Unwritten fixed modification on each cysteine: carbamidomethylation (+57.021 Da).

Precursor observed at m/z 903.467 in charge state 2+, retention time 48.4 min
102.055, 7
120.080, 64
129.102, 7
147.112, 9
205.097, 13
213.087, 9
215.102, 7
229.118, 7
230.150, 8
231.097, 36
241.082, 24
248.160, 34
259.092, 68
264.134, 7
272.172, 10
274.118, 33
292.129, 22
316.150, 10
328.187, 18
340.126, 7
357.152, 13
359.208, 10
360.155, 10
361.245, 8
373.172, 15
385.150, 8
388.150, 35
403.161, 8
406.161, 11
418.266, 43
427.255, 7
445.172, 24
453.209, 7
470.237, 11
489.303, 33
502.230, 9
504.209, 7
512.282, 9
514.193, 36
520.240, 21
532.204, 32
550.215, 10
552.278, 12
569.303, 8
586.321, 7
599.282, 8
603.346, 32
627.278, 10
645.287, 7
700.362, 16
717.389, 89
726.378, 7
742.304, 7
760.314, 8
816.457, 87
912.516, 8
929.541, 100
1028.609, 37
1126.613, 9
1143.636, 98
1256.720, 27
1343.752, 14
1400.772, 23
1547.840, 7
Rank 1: EEFGSIDVLVNNAGITK [confident]
Molecular formula: C79H128N20O28
Calculated monoisotopic mass: 1804.9207 Da
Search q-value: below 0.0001
Species: Prevotella intermedia
Fragment assignments: 929.541 is y9 | 1143.636 is y11 | 717.389 is y7 | 816.457 is y8 | 259.092 is b2 | 120.080 is imm(F) | 418.266 is y4 | 1028.609 is y10 | 231.097 is a2 | 388.150 is b3-H2O | 248.160 is y2 | 274.118 is int(FGS-H2O) | 489.303 is y5 | 532.204 is b5-H2O | 603.346 is y6 | 1256.720 is y12 | 241.082 is b2-H2O | 445.172 is b4-H2O | 1400.772 is y14 | 292.129 is int(FGS) | 328.187 is int(IDV) | 700.362 is y7-NH3 | 373.172 is int(GSID) | 1343.752 is y13 | 357.152 is int(NNAG) | 205.097 is int(FG) | 406.161 is b3 | 316.150 is int(SID) | 550.215 is b5 | 147.112 is y1 | 1126.613 is y11-NH3 | 361.245 is y3 | 912.516 is y9-NH3 | 760.314 is b7-H2O | 230.150 is y2-H2O | 586.321 is y6-NH3 | 645.287 is b6-H2O | 427.255 is int(DVLV) | 229.118 is int(ID) | 1547.840 is y15 | 129.102 is y1-H2O | 215.102 is int(DV) | 102.055 is a1

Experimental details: Origin (species): Prevotella intermedia ATCC 25611 = DSM 20706. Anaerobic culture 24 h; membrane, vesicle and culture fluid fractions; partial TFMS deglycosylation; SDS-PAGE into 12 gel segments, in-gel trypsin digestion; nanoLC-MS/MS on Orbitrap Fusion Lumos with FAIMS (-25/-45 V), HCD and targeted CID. Proteolytic enzyme: trypsin. The spectra were recorded on Orbitrap Fusion Lumos.